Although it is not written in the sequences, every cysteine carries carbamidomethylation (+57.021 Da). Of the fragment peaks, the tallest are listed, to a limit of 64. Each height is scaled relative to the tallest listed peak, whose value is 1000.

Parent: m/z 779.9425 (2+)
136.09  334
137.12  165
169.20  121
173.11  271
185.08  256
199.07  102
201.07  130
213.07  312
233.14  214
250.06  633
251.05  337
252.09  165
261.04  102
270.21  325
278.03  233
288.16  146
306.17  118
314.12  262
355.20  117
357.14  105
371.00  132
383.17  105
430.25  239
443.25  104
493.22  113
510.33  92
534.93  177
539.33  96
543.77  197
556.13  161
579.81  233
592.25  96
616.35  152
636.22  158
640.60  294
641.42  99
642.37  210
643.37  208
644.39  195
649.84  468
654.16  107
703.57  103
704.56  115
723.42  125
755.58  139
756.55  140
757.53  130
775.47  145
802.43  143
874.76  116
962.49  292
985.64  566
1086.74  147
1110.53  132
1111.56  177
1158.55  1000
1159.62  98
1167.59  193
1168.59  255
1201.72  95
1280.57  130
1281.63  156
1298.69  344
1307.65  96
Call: LFPDTPLALDANK[Label:13C(6)15N(2)]K[Label:13C(6)15N(2)]
P(correct): 99%
Molecular formula: C59[13C]12H115N13[15N]4O21
Calculated mass: 1557.8737 Da
Cleavages seen: 7 of 13
From protein: Interleukin enhancer-binding factor 3 (ILF3, Q12906)
Location: 588-601
Fragment annotation: 985.64 y9 | 649.84 y12++ | 1298.69 y12 | 233.14 a2 | 556.13 b5-H2O | 1281.63 y12-NH3 | 1086.74 y10 | 775.47 y7 | 723.42 y13++ | 704.56 y6 | 261.04 b2 | 1201.72 y11

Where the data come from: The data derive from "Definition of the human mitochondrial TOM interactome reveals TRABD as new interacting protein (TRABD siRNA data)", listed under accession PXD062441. Derived from Homo sapiens. The sample: strain: HEK293 Flp-In T-REx; material: whole cell lysate; medium: SILAC DMEM high glucose with 10% dialyzed FBS; time: 72 h after siRNA transfection; silac mix: TRABD siRNA versus non-targeting siRNA. Cleaved with trypsin. The measurements used Orbitrap Ascend as the mass spectrometer and HCD for fragmentation. Fragments were measured at unit resolution, so match them within 0.5 m/z.